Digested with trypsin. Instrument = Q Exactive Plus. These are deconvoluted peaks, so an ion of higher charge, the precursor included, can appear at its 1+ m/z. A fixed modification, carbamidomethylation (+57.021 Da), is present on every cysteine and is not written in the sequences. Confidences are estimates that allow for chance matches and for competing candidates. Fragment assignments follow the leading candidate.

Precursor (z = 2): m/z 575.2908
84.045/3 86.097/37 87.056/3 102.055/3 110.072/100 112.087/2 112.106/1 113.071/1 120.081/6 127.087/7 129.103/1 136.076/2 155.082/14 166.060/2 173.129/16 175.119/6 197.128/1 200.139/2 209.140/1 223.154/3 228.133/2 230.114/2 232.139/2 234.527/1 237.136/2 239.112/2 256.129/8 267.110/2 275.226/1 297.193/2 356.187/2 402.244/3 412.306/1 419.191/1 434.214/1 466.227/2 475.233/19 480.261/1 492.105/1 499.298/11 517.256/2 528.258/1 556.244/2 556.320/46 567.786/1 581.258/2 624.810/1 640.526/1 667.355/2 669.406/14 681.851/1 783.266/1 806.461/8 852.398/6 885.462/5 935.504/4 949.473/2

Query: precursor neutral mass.
(m/z − 1.00728) × 2 = 1148.567 Da.

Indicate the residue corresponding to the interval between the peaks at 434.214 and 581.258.
Gap 147.044: methionine (M) with oxidation, residue mass 147.035.

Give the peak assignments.
175.12 y1 +R, 434.21 y4 +GMA, 581.26 y5 +M(+15.99), 852.40 y8 +GTL, 949.47 y9 +P, 475.23 y9 2+, 517.26 y5-CH4SO, 885.46 y9-CH4SO, 466.23 y9-H2O 2+, 173.13 a2, 256.13 PGT internal, 86.10 imm. L/I, 112.09 imm. R-NH3

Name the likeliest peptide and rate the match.
1. SLPGTLM(+15.99)GMAR (0.95)

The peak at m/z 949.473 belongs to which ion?
The peak at m/z 949.473 is the ion y9, which here means the last 9 residues (PGTLMGMAR), charge 1+.

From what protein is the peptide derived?
Dihydroxy-acid dehydratase (ilvD, A0A060HN71), residues 124 to 134.